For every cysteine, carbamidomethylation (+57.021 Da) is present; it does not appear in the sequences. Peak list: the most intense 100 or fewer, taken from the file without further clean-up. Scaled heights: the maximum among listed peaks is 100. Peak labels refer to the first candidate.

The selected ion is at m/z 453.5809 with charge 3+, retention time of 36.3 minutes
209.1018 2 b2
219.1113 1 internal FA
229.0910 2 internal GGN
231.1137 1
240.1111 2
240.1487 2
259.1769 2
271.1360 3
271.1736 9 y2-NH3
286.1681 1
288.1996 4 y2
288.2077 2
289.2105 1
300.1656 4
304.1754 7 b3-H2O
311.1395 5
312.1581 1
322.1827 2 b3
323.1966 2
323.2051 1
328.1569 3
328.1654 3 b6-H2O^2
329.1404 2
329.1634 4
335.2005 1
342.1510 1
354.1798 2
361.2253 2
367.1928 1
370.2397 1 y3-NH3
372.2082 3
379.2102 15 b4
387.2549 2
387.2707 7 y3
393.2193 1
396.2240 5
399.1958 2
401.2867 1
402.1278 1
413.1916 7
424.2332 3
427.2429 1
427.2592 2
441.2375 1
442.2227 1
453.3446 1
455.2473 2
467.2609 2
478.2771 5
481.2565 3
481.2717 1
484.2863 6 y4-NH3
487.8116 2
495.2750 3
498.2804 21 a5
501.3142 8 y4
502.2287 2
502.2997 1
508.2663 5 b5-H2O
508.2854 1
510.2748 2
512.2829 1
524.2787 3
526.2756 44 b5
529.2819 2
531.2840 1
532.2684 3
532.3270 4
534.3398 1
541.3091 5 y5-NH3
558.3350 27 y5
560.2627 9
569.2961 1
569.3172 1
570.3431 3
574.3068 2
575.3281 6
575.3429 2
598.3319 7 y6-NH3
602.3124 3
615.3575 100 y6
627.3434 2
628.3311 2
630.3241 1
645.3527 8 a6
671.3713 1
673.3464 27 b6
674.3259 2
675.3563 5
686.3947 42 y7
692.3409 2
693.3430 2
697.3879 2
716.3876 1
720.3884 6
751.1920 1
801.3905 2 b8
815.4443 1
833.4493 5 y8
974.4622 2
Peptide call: HALGFFAGGNVIR (confidence 99%)
Monoisotopic mass: 1357.7255 Da
Error: -3.4 ppm
Backbone bonds with an ion: 10 of 12
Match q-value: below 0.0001
Taxon: Caulobacter vibrioides
Neutral mass: 1357.721 Da
Order not shown by the fragments: H1-A2, I12-R13

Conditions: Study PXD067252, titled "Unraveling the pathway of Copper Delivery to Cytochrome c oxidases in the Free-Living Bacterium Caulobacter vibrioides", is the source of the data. Biological source: Caulobacter vibrioides NA1000. Experimental condition: strain: NA1000; material: whole cells. The digestion used trypsin. Spectrometer: timsTOF Pro.